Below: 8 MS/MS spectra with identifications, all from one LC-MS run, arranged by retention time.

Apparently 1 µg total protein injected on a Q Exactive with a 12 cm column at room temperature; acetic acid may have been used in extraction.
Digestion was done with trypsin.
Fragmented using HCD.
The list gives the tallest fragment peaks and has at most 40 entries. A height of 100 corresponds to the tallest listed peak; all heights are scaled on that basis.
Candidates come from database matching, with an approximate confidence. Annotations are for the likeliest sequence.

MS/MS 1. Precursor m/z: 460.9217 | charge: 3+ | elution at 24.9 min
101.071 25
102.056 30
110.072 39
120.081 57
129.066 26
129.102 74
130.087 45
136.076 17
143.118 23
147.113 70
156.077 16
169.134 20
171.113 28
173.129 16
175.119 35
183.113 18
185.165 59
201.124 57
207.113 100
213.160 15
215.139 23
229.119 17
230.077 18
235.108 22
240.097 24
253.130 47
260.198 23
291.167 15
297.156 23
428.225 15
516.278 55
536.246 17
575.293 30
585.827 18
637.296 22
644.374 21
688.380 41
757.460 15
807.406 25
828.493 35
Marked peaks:
* 147.113 = y1
* 260.198 = y2
* 229.119 = b2
* 129.102 = y1-H2O
* 130.087 = y1-NH3
* 201.124 = a2
* 101.071 = immonium Q
* 102.056 = immonium E
* 110.072 = immonium H
Proposed sequence: VEQIGNHETLLK - 90%
PTMs: none | Error: +1.7 ppm | Cleavages seen: 3 of 11

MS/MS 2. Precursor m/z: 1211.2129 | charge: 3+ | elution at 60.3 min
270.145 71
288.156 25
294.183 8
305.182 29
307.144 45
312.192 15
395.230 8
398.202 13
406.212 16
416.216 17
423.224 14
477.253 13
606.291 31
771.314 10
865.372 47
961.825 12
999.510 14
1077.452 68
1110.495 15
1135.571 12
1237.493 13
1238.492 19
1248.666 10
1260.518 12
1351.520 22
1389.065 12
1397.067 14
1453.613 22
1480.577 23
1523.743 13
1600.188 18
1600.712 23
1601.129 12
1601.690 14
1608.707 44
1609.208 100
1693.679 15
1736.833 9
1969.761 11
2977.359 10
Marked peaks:
* 307.144 = y2
* 406.212 = y3
* 477.253 = y4
* 606.291 = y5
* 865.372 = y8
* 1077.452 = y10
* 1237.493 = y11
* 1351.520 = y12
* 1480.577 = y13
* 1693.679 = y15
* 1608.707 = y28(2+)
* 288.156 = b3
* 416.216 = b4
* 1600.188 = y28-NH3(2+)
* 270.145 = b3-H2O
* 398.202 = b4-H2O
* 294.183 = internal PTL-H2O
* 312.192 = internal PTL
* 1238.492 = y11+i
* 1609.208 = y28(2+)+i
Proposed sequence: STVQPTLIC[+57.0215]LTAQHLC[+57.0215]DNVENC[+57.0215]PDGSDEAVC[+57.0215]K - 90%
PTMs: carbamidomethylation on C9, carbamidomethylation on C16, carbamidomethylation on C22 and carbamidomethylation on C31 | Error: +3.0 ppm | Cleavages seen: 12 of 31

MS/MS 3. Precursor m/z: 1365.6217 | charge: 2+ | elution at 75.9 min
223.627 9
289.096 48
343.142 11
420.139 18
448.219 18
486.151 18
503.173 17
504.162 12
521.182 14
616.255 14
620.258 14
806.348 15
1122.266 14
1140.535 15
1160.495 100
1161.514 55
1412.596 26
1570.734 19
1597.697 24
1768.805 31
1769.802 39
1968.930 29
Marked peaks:
* 448.219 = y3
* 620.258 = y5
* 806.348 = y6
* 1160.495 = y9
* 1412.596 = y11
* 1768.805 = y15
* 1968.930 = y17
* 289.096 = b2
* 420.139 = b3
* 521.182 = b4
* 1570.734 = b14
* 503.173 = b4-H2O
* 504.162 = b4-NH3
* 616.255 = b5-H2O
* 1769.802 = y15+i
Proposed sequence: C[+57.0215]QMTLQTVTAALHDPEQWGDWDK - 90%
PTMs: carbamidomethylation on C1 | Error: +2.7 ppm | Cleavages seen: 10 of 22

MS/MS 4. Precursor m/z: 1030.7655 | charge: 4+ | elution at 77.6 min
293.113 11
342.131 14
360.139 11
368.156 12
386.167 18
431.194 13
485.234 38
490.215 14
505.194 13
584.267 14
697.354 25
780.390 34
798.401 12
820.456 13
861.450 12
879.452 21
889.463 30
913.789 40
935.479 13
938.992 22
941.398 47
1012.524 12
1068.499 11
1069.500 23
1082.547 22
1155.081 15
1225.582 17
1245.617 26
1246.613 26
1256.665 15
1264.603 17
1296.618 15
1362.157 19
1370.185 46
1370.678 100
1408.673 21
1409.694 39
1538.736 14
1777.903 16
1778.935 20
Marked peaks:
* 941.398 = y7
* 1069.500 = y8
* 1225.582 = y10
* 1296.618 = y11
* 1409.694 = y12
* 1777.903 = y16
* 889.463 = y16(2+)
* 938.992 = y17(2+)
* 1012.524 = y18(2+)
* 1155.081 = y21(2+)
* 1370.185 = y25(2+)
* 913.789 = y25(3+)
* 1245.617 = y35(3+)
* 386.167 = b4
* 485.234 = b5
* 1068.499 = b11
* 368.156 = b4-H2O
* 1264.603 = b13-H2O
* 431.194 = internal PGFE
* 584.267 = internal PLDGSN
* 1370.678 = y25(2+)+i
Proposed sequence: EGAQVPLDGSNITVPGFENGNFVGPTILAGVKPNMTC[+57.0215]YR - 90%
PTMs: carbamidomethylation on C37 | Error: +3.3 ppm | Cleavages seen: 13 of 38
Probable second peptide in the scan: EETYEYYFDGDFLIQK [z=2] - b3 360.139, y7 820.456, y8 935.479, y9 1082.547, y11 1408.673

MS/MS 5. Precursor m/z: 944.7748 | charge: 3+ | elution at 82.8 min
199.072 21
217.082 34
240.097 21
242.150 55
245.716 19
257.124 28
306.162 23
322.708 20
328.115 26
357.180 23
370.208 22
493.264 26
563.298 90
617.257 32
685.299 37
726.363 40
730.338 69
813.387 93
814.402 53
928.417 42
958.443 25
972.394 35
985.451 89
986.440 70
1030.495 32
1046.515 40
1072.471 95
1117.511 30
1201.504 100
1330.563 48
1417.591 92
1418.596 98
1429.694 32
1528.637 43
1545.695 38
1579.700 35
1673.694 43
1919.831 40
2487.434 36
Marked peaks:
* 306.162 = y2
* 563.298 = y5
* 726.363 = y6
* 813.387 = y7
* 928.417 = y8
* 985.451 = y9
* 1072.471 = y10
* 1201.504 = y11
* 1330.563 = y12
* 1417.591 = y13
* 1673.694 = y15
* 242.150 = b2
* 1046.515 = b9
* 1528.637 = y14-NH3
* 617.257 = b5-NH3
* 730.338 = b6-NH3
* 958.443 = b8-NH3
* 199.072 = internal SE-H2O
* 217.082 = internal SE
* 257.124 = internal QQ
* 370.208 = internal LQQ
* 1418.596 = y13+i
Proposed sequence: QLYDNIVEALQQSEESGDSYGSLMR - 99%
PTMs: none | Error: +3.7 ppm | Cleavages seen: 13 of 24

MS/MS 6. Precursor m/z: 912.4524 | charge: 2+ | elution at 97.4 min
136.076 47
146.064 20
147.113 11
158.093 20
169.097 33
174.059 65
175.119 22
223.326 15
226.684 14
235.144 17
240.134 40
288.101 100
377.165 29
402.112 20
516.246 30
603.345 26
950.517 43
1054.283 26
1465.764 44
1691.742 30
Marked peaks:
* 147.113 = y1
* 377.165 = y3
* 950.517 = y8
* 1465.764 = y13
* 174.059 = b1
* 288.101 = b2
* 146.064 = a1
* 169.097 = internal AP
* 240.134 = internal APA
* 516.246 = internal PAAFE
Proposed sequence: [+42.0106]-MNAPAAFESFLLLDDK - 90%
PTMs: acetylation on the N-terminus | Error: +5.0 ppm | Cleavages seen: 6 of 15

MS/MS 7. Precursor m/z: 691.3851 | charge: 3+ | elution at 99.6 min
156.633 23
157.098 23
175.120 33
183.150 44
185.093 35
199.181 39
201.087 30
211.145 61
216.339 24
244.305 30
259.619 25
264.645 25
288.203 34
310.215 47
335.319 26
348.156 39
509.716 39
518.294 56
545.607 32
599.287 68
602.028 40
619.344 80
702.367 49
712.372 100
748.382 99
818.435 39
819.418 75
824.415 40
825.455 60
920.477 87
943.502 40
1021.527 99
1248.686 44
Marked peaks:
* 175.120 = y1
* 288.203 = y2
* 518.294 = y4
* 619.344 = y5
* 748.382 = y6
* 819.418 = y7
* 920.477 = y8
* 1021.527 = y9
* 825.455 = b7
* 199.181 = a2
* 183.150 = internal LP-CO
* 201.087 = internal AE
* 211.145 = internal LP
* 310.215 = internal PIV
* 599.287 = internal PIVC[+57.0215]E
* 712.372 = internal PIVC[+57.0215]EL
Proposed sequence: LLPIVC[+57.0215]ELLTTAETTEIR - 99%
PTMs: carbamidomethylation on C6 | Error: +4.8 ppm | Cleavages seen: 9 of 17

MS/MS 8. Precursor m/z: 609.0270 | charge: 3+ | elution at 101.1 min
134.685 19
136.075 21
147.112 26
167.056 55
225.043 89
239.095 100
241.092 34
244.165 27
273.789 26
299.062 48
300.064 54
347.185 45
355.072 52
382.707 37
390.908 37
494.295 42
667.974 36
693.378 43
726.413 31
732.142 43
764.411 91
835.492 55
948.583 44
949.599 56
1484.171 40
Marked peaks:
* 147.112 = y1
* 494.295 = y4
* 835.492 = y7
* 948.583 = y8
* 693.378 = b6
* 347.185 = b6(2+)
* 764.411 = b7
* 382.707 = b7(2+)
Proposed sequence: HLNSLQAILDIISFIK - 90%
PTMs: none | Error: +4.5 ppm | Cleavages seen: 6 of 15